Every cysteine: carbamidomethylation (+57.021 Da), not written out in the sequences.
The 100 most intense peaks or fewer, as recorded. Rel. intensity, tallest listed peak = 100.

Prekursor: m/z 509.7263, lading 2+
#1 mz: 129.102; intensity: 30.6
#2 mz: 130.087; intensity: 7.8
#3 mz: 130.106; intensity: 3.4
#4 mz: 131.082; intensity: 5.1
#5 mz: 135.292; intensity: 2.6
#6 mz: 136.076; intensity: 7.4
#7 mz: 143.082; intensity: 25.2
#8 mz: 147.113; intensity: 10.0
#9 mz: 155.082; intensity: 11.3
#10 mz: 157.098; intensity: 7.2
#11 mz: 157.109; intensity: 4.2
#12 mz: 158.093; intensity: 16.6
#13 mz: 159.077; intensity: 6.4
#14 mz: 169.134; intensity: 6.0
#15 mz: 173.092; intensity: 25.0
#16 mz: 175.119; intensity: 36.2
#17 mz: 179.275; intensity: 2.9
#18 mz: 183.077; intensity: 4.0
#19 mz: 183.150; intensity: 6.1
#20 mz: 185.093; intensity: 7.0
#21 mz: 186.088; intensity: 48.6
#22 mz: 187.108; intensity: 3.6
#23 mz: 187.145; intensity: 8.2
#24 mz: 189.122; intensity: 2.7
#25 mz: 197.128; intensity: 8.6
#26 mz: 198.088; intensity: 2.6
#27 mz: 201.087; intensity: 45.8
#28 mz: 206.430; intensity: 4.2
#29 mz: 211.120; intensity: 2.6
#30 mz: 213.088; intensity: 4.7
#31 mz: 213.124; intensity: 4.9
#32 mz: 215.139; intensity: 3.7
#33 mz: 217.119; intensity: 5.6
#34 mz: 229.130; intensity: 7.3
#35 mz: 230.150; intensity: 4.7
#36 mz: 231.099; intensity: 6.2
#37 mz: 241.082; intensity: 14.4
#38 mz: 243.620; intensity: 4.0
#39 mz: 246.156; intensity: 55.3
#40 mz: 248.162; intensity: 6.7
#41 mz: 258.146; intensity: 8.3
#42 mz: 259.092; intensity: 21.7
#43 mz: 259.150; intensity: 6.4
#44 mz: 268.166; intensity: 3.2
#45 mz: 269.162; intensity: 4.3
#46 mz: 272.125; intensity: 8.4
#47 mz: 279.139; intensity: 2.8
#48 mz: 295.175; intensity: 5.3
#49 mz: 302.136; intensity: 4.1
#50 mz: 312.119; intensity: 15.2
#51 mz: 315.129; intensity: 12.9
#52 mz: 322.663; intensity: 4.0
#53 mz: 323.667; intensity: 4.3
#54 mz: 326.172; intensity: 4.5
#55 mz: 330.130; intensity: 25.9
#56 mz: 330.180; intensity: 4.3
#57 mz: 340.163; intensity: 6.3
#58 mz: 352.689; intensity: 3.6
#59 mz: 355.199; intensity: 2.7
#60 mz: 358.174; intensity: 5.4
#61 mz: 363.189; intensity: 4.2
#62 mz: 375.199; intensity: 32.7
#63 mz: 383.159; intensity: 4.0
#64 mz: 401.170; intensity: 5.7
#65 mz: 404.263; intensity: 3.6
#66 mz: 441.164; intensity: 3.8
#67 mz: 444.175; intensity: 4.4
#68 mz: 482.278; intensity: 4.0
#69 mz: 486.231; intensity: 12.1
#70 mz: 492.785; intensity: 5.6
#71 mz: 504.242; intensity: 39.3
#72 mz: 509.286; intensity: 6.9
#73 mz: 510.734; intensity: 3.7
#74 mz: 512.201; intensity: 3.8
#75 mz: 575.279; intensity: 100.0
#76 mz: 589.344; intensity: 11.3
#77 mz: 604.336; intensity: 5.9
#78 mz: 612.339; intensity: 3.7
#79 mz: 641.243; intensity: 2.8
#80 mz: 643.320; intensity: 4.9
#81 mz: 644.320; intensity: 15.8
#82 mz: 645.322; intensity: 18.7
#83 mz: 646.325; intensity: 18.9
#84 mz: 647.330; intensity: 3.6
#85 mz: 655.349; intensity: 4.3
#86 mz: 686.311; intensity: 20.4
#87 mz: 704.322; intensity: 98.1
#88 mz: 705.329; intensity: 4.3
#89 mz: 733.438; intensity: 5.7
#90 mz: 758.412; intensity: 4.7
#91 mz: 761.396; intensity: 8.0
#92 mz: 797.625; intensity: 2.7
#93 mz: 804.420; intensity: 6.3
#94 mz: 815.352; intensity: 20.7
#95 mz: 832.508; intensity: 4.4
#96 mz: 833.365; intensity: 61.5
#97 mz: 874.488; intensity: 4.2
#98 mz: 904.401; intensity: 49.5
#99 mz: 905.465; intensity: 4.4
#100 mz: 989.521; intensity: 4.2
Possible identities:
* [Carbamyl]-AAEEAEEAR: 99%
Chemical formula: C39H63N13O19 | Calculated mass: 1017.4363 Da | Precursor error: +1.7 ppm | Matched intensity: 64% | Bonds covered: 8 of 8 | Precursor neutral mass: 1017.438 Da | Residues whose order the peaks leave open: none
Fragment ions: y(1)-H2O 157.109 | a(2) 158.093 | int. AE-CO 173.092 | y(1) 175.119 | int. AE-H2O 183.077 | b(2) 186.088 | int. AE 201.087 | y(2)-NH3 229.130 | int. EE-CO 231.099 | int. EE-H2O 241.082 | y(4)-H2O++ 243.620 | y(2) 246.156 | int. EE 259.092 | y(5)-H2O++ 279.139 | int. AEE-H2O 312.119 | b(3) 315.129 | int. AEE 330.130 | y(3)-NH3 358.174 | y(3) 375.199 | int. AEEA 401.170 | b(4) 444.175 | y(4)-H2O 486.231 | y(4) 504.242 | y(5) 575.279 | y(6)-H2O 686.311 | y(6) 704.322 | y(6) iso1 705.329 | y(7)-H2O 815.352 | y(7) 833.365 | y(8) 904.401

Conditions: The sample was taken from Homo sapiens. Sample conditions: clinical group: histologically normal; time: adult; material: monocytes; extract: basic reversed-phase peptide fractionation; method: basic reversed-phase fractionation, LTQ Orbitrap Elite; fraction: 23. Cleaved with trypsin. The fragmentation method was HCD.